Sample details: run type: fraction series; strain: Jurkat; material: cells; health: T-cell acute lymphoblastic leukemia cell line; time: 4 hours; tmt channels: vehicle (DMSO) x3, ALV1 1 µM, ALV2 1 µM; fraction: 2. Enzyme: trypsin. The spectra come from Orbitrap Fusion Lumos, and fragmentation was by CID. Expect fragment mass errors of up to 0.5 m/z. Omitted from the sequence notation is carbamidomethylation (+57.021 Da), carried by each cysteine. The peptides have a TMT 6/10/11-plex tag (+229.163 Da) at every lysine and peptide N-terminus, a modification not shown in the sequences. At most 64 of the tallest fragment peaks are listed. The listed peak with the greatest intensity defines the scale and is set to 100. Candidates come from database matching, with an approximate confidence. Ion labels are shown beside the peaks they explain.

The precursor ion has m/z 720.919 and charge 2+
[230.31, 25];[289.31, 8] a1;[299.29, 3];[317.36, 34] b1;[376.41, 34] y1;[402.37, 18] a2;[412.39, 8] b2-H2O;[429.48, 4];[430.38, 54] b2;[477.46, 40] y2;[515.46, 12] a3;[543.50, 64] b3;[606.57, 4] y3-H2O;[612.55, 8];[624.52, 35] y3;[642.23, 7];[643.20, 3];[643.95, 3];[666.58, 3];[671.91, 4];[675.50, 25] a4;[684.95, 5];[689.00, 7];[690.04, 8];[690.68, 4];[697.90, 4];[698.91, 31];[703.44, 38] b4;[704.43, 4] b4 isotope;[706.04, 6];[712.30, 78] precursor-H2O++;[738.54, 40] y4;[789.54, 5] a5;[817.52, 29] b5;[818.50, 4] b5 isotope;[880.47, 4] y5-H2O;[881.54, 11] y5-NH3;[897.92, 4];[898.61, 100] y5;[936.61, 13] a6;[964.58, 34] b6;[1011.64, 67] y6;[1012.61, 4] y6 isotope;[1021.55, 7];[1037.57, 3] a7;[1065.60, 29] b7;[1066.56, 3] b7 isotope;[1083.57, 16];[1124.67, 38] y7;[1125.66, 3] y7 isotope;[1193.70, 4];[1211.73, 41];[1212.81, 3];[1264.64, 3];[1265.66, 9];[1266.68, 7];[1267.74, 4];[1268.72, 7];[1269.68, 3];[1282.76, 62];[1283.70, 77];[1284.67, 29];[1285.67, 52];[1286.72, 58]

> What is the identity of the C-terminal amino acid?
K, that is, lysine.

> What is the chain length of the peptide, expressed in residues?
It has 8 residues.

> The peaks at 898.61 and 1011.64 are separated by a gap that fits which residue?
Between the peaks lies a gap of 113.03, matching leucine or isoleucine (L/I), for which the residue mass is 113.08.

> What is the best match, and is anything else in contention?
SLLCNFTK, 0.99